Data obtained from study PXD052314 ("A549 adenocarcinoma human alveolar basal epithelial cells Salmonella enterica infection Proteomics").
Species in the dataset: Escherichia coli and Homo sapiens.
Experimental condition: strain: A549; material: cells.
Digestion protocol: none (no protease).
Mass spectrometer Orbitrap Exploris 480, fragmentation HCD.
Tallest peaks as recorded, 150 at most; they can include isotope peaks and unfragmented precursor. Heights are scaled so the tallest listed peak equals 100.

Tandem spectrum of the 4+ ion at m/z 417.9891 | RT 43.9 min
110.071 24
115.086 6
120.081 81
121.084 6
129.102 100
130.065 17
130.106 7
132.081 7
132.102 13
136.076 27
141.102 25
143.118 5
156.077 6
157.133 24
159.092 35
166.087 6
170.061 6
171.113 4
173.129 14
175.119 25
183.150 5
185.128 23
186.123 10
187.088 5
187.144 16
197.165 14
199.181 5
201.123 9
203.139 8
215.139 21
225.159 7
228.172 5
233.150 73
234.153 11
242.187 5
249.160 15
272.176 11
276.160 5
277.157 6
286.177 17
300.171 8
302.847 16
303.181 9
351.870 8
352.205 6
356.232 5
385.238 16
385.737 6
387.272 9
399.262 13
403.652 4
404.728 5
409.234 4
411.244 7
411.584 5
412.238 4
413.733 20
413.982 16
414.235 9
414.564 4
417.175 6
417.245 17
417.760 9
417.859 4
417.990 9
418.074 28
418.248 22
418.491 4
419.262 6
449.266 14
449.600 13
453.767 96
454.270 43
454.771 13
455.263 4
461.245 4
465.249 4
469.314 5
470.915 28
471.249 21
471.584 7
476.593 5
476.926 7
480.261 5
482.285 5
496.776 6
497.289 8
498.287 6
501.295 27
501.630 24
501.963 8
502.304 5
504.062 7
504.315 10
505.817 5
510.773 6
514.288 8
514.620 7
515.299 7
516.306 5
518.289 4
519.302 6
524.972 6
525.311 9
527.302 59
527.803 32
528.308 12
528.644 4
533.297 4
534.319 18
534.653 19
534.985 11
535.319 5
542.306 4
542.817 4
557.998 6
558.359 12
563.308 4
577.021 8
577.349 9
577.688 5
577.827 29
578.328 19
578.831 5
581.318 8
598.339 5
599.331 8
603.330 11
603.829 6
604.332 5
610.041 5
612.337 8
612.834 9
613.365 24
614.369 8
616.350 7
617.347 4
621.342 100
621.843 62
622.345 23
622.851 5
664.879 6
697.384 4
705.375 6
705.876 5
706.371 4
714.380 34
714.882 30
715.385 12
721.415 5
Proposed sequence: KLWSTFHRPELVR, confident, 99%
PTMs: none | Chemical formula: C78H121N23O18 | Intensity explained: 49% | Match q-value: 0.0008 | Source protein: Aldo-keto reductase family 1 member C3 (AKR1C3, P42330) | Position in protein: 84-96 | Taxon: Homo sapiens | Observed mass: 1667.927 Da
Annotated peaks: immonium H = 110.071, immonium F = 120.081, immonium F M+1 = 121.084, immonium W = 159.092, y1 = 175.119, b2-NH3 = 225.159, b2 = 242.187, int LW-CO = 272.176, int LW = 300.171, y7+++ = 302.847, y7+++ M+1 = 303.181, y8+++ = 351.870, y8+++ M+1 = 352.205, y6++ = 385.238, y6++ M+1 = 385.737, y3 = 387.272, b3-NH3 = 411.244, prec-NH3++++ = 413.733, prec-NH3++++ M+1 = 413.982, prec-NH3++++ M+2 = 414.235, y10+++ = 414.564, prec++++ = 417.990, y7++ = 453.767, y7++ M+1 = 454.270, y7++ M+2 = 454.771, y11+++ = 476.593, y11+++ M+1 = 476.926, b4-H2O = 497.289, y12+++ = 514.288, y12+++ M+1 = 514.620, b4 = 515.299, b4 M+1 = 516.306, y8++ = 527.302, y8++ M+1 = 527.803, y8++ M+2 = 528.308, y9++ = 577.827, y9++ M+1 = 578.328, y9++ M+2 = 578.831, b5-H2O = 598.339, y10-H2O++ = 612.337, y10-NH3++ = 612.834, y5 = 613.365, y5 M+1 = 614.369, b5 = 616.350, b5 M+1 = 617.347, y10++ = 621.342, y10++ M+1 = 621.843, y10++ M+2 = 622.345, y10++ M+3 = 622.851, y11-H2O++ = 705.375, y11-H2O++ M+1 = 705.876, y11-H2O++ M+2 = 706.371, y11++ = 714.380, y11++ M+1 = 714.882, y11++ M+2 = 715.385